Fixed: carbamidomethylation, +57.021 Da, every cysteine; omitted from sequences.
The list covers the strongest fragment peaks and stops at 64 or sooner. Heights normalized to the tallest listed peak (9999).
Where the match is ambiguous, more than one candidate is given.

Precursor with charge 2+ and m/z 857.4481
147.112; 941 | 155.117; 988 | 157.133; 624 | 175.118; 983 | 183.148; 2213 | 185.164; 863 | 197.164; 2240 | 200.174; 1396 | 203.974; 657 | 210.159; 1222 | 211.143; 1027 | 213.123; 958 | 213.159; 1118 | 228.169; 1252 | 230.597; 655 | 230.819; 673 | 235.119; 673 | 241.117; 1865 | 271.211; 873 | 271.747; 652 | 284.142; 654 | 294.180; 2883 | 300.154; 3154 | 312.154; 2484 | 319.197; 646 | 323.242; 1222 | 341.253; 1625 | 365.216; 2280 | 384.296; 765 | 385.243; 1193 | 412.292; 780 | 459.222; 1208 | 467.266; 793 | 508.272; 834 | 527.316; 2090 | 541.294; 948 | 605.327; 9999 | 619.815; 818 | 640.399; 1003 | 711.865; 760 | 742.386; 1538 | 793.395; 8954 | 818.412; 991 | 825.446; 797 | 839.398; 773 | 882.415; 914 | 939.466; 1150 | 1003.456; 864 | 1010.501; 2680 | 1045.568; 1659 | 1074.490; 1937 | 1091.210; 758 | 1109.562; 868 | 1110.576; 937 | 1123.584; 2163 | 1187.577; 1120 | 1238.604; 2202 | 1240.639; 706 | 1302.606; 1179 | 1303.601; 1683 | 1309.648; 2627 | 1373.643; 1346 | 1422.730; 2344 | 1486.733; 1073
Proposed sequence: KVLADLAM(+15.99)NHPE(+14.02)AFK (confidence 90%)
Mods: oxidation on M8 and methylation on E12 | Molecular formula: C77H124N20O22S | Explained intensity: 80% | Bond coverage: 13 of 14 | Protein match: Large ribosomal subunit protein bL20 (rplT, A5FP04) | Residues: 93-107 | Neutral mass: 1712.882 Da | Residues the ladder does not order: M8-N9
Annotated peaks:
605.33  y5
793.40  y14²⁺
300.15  int LAD
294.18  y2
1010.50  y9-CH4SO
1309.65  y12-CH4SO
312.15  int PE(+14.02)A
1422.73  y13-CH4SO
365.22  y3
1238.60  y11-CH4SO
1123.58  y10-CH4SO
527.32  b5
1074.49  y9
241.12  int PE(+14.02)
1303.60  y11 13C
1045.57  b10-CH4SO
341.25  b3
742.39  y6
200.17  a2
1373.64  y12
228.17  b2
210.16  b2-H2O
323.24  b3-H2O
459.22  int PE(+14.02)AF
1302.61  y11
939.47  y8-CH4SO
1187.58  y10
213.16  int VL
1486.73  y13
211.14  b2-NH3
640.40  b6
213.12  int PE(+14.02)-CO
147.11  y1
1110.58  b10 13C
1109.56  b10
1003.46  y8
185.16  int VL-CO
508.27  y4
825.45  prec-CH4SO²⁺
412.29  b4
839.40  y7-NH3
384.30  a4
235.12  int HP

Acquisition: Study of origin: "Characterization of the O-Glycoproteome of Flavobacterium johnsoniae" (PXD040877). The analysed material came from Flavobacterium johnsoniae UW101. Sample details: strain: UW101; material: soluble fraction; extract: SDS-PAGE gel bands, trypsin digest. enzyme=trypsin. Acquisition was done on Orbitrap Fusion Lumos.